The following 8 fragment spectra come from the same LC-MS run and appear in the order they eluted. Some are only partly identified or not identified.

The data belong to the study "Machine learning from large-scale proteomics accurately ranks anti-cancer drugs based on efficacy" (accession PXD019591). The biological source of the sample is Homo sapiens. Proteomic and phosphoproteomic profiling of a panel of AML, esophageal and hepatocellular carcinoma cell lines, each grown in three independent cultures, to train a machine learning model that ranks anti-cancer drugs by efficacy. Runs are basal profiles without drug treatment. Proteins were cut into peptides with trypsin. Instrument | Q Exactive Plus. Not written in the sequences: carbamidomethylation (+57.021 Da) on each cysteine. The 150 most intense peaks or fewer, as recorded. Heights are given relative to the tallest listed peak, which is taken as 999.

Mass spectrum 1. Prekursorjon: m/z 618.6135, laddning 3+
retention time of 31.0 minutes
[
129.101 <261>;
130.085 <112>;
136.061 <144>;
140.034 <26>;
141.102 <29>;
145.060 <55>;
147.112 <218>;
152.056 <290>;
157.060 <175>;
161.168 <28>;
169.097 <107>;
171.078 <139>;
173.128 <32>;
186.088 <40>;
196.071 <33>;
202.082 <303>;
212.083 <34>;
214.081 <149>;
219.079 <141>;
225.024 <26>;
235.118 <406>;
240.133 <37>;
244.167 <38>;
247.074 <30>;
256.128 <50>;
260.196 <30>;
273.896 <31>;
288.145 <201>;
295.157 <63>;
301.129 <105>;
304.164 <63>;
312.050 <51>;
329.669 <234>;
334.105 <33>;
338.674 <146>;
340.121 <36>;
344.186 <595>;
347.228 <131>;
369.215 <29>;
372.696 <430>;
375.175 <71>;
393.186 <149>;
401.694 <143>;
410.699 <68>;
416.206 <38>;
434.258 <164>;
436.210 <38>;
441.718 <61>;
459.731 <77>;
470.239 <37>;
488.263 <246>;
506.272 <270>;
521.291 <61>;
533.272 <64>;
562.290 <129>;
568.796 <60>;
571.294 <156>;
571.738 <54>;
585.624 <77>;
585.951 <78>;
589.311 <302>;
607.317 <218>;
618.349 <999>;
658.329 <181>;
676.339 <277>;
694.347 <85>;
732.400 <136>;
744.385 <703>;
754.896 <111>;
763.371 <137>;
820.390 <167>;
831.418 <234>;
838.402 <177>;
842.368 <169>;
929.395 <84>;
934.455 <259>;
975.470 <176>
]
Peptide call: HPASLTSSGSSGS(+79.97)PSSSIK
Est. probability: 0.98
Precursor mass error: -0.9 ppm | Protein match: Protein TANC1 (TANC1, Q9C0D5) | Taxon: Homo sapiens | Order taken from the database: H1-P2, A3-S4, S8-G9, G12-P14
Ion assignments:
129.10 → y1-H2O
130.09 → y1-NH3
141.10 → PA-CO internal
145.06 → SG internal
147.11 → y1
169.10 → PA internal
225.02 → GS(+79.97) internal
235.12 → b2
256.13 → PAS internal
260.20 → y2
288.15 → b3-H2O
295.16 → b6-H2O++
304.16 → b6++
338.67 → b7-H2O++
344.19 → y7-H3PO4++
347.23 → y3
369.22 → PASL internal
372.70 → y8-H3PO4++
375.18 → b4-H2O
393.19 → b4
410.70 → b9-H2O++
434.26 → y4
459.73 → y10-H3PO4++
488.26 → b5-H2O
506.27 → b5
521.29 → y5
571.74 → y12-H2O++
585.95 → p-H3PO4+++
589.31 → b6-H2O
607.32 → b6
676.34 → b7-H2O
694.35 → b7
744.39 → y8-H3PO4
763.37 → b8-H2O
820.39 → b9-H2O
831.42 → y9-H3PO4
838.40 → b9
842.37 → y8
929.40 → y9
975.47 → y11-H3PO4

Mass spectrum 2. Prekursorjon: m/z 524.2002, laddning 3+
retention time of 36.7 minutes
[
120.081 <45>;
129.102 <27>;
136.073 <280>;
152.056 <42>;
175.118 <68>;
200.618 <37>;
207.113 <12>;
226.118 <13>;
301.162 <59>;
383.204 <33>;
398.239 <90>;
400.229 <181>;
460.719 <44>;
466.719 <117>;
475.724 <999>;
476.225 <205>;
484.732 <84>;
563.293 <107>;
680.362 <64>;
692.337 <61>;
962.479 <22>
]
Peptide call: AS(+79.97)SCETYEYPQR
Est. probability: 0.25
Could also be: ASS(+79.97)CETYEYPQR, probability 0.25; ASSCETY(+79.97)EYPQR, probability 0.20; ASSCET(+79.97)YEYPQR, probability 0.15
Protein match: GRB2-associated-binding protein 2 (GAB2, Q9UQC2) | Taxon: Homo sapiens
Ion assignments (first sequence):
136.07 → immonium Y
175.12 → y1
200.62 → y3++
383.20 → y3-NH3
400.23 → y3
563.29 → y4
692.34 → y5

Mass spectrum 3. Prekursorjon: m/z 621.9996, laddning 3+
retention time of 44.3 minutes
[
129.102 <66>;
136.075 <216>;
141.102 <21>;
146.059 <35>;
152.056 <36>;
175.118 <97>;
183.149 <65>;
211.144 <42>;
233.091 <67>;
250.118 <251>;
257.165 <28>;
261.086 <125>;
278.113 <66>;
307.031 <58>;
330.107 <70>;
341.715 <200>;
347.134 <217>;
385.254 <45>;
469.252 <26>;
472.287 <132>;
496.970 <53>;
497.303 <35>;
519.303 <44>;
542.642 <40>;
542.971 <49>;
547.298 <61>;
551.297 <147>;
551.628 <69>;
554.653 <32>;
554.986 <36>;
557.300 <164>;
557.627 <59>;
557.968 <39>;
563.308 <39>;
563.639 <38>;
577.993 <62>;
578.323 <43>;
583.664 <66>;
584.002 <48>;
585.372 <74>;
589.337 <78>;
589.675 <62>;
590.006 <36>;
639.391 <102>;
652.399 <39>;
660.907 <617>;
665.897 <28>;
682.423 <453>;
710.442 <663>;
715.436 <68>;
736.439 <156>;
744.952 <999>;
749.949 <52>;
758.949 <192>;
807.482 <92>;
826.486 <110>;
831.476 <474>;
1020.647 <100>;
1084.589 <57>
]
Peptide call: NYS(+79.97)VGSRPLKPLSPLR
Est. probability: 0.99
Precursor mass error: +0.1 ppm | Protein match: 6-phosphofructo-2-kinase/fructose-2,6-bisphosphatase 2 (PFKFB2, O60825) | Taxon: Homo sapiens | Order taken from the database: N1-Y2, G5-R7, P8-K10, P14-L15
Ion assignments:
136.08 → immonium Y
175.12 → y1
183.15 → PL-CO internal
211.14 → PL internal
250.12 → a2
261.09 → b2-NH3
278.11 → b2
341.72 → y6++
347.13 → b3-H3PO4
385.25 → y3
472.29 → y4
585.37 → y5
589.34 → p-H3PO4+++
589.68 → p-H3PO4+++ iso1
590.01 → p-H3PO4+++ iso2
652.40 → y12-NH3++
660.91 → y12++
682.42 → y6
710.44 → y13++
744.95 → y14-H3PO4++
826.49 → y15-H3PO4++
1020.65 → y9
1084.59 → b10-H3PO4

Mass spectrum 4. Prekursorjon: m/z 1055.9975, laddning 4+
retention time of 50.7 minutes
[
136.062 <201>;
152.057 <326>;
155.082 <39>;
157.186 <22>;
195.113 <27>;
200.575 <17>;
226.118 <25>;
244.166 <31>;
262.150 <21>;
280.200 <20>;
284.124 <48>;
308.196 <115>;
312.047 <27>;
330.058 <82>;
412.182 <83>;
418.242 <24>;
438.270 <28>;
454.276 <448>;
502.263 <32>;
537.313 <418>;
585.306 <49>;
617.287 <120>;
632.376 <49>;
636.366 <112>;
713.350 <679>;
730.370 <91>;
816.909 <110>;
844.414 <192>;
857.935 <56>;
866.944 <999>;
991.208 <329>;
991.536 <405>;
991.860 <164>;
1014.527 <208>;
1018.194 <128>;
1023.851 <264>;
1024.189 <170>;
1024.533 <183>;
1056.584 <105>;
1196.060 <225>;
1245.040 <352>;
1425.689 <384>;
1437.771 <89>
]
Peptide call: KNSQQDLNT(+79.97)PDTRPAGLEEADQPPLPGEQGINLDNSGPK
Est. probability: 0.40
Could also be: KNS(+79.97)QQDLNTPDTRPAGLEEADQPPLPGEQGINLDNSGPK, probability 0.15
Ion assignments (first sequence):
155.08 → PG internal
195.11 → PP internal
226.12 → b2-NH3
244.17 → y2
284.12 → PGE internal
308.20 → PPL internal
412.18 → ADQP internal
502.26 → y5
617.29 → y6
713.35 → y14++
730.37 → y7
844.41 → y8
857.94 → y17-H2O++
866.94 → y17++
1014.53 → y10
1196.06 → b22-H3PO4++
1245.04 → b22++
1425.69 → y14

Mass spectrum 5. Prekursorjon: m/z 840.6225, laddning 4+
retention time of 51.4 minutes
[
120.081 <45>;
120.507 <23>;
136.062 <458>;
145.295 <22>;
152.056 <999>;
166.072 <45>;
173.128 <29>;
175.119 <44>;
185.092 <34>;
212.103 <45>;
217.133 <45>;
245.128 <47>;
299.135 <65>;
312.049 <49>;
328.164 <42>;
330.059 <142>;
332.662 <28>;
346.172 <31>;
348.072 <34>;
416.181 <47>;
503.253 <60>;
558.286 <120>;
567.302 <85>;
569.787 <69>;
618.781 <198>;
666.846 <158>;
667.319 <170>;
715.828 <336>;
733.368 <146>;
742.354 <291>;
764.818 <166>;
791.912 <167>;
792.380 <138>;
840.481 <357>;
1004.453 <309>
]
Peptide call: KSDHGNAFFPNSPSPFTPPPPQT(+79.97)PS(+79.97)PHGTR
Est. probability: 0.90
Precursor mass error: +0.3 ppm | Protein match: Son of sevenless homolog 1 (SOS1, Q07889) | Taxon: Homo sapiens | Order taken from the database: K1-F9, P10-P15, F16-T17, P18-T23, P24-S25, P26-T29
Ion assignments:
120.08 → immonium F
175.12 → y1
299.14 → PNS internal
416.18 → y7++
567.30 → y5
618.78 → y11-H3PO4++
667.32 → y12-H3PO4++
715.83 → y13-H3PO4++
733.37 → y7-H3PO4
764.82 → y13++
792.38 → b15++
1004.45 → b9

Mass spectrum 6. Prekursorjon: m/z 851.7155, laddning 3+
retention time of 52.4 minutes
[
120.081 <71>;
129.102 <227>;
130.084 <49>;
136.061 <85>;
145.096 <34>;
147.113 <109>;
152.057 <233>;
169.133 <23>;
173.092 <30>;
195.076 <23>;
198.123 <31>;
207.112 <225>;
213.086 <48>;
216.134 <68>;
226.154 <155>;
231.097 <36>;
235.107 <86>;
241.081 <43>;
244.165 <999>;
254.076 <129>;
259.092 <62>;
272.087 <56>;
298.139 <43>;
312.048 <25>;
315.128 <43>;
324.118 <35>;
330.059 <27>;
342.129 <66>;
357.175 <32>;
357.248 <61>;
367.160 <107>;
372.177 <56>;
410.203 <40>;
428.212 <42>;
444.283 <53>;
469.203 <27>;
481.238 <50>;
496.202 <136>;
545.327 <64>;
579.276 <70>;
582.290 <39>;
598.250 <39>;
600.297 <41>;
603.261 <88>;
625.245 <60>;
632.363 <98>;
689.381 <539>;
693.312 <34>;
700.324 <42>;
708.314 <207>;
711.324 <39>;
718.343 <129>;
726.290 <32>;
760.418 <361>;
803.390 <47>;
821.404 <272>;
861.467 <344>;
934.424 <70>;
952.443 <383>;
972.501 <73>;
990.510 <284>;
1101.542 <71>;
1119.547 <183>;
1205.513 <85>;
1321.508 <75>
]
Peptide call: SFSKEELMSS(+79.97)DLEETAGSTSIPK
Est. probability: 0.70
Could also be: SFSKEELMS(+79.97)SDLEETAGSTSIPK, probability 0.25
Protein match: Nucleolar protein 56 (NOP56, O00567) | Taxon: Homo sapiens
Ion assignments (first sequence):
120.08 → immonium F
129.10 → y1-H2O
130.08 → y1-NH3
145.10 → TA-CO internal
147.11 → y1
173.09 → TA internal
198.12 → SK-H2O internal
207.11 → a2
213.09 → ET-H2O internal
216.13 → SK internal
226.15 → y2-H2O
231.10 → ET internal
235.11 → b2
241.08 → EE-H2O internal
244.17 → y2
259.09 → EE internal
357.25 → y3
372.18 → EEL internal
444.28 → y4
545.33 → y5
579.28 → b5
632.36 → y6
689.38 → y7
708.31 → b6
760.42 → y8
803.39 → b7-H2O
821.40 → b7
861.47 → y9
934.42 → b8-H2O
952.44 → b8
972.50 → y10-H2O
990.51 → y10
1101.54 → y11-H2O
1119.55 → y11
1321.51 → b11

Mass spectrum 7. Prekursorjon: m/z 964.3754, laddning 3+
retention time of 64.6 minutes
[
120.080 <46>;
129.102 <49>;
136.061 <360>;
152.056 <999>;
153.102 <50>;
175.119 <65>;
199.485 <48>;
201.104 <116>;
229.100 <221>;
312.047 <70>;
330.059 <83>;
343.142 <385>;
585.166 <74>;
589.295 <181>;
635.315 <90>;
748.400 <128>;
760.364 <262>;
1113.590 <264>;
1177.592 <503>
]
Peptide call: S(+79.97)DSTNS(+79.97)EDNYVPMNPGSSTLLAM(+15.99)ER
Est. probability: 0.15
Could also be: S(+79.97)DS(+79.97)TNSEDNYVPMNPGSSTLLAM(+15.99)ER, probability 0.15; SDS(+79.97)TNS(+79.97)EDNYVPMNPGSSTLLAM(+15.99)ER, probability 0.15; S(+79.97)DST(+79.97)NSEDNYVPMNPGSSTLLAM(+15.99)ER, probability 0.10
Ion assignments (first sequence):
175.12 → y1
343.14 → PMN internal
589.30 → y11++
635.32 → y5
748.40 → y6
760.36 → y14++
1113.59 → y11-CH4SO
1177.59 → y11

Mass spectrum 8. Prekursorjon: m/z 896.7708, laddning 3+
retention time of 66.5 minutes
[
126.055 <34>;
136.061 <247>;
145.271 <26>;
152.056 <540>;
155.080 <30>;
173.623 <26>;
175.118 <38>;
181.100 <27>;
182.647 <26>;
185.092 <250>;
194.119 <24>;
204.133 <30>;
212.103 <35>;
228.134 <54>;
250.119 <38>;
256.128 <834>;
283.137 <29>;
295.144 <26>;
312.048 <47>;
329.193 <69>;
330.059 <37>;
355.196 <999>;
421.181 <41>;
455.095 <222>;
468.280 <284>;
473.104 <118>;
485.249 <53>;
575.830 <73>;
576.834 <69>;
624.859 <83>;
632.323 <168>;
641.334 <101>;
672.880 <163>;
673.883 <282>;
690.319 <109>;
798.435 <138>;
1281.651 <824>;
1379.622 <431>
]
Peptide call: (+42.01)-AAAVLSGPSAGSAAGVPGGTGGLSAVS(+79.97)SGPR
Est. probability: 0.50
Could also be: (+42.01)-AAAVLSGPSAGSAAGVPGGTGGLSAVSS(+79.97)GPR, probability 0.35
Protein match: Proline-, glutamic acid- and leucine-rich protein 1 (PELP1, Q8IZL8) | Taxon: Homo sapiens
Ion assignments (first sequence):
155.08 → GP internal
175.12 → y1
185.09 → b2
212.10 → PGG internal
228.13 → a3
256.13 → b3
329.19 → y3
355.20 → b4
468.28 → b5
485.25 → y5-H3PO4
641.33 → y15-H3PO4++
690.32 → y15++
1281.65 → y15-H3PO4
1379.62 → y15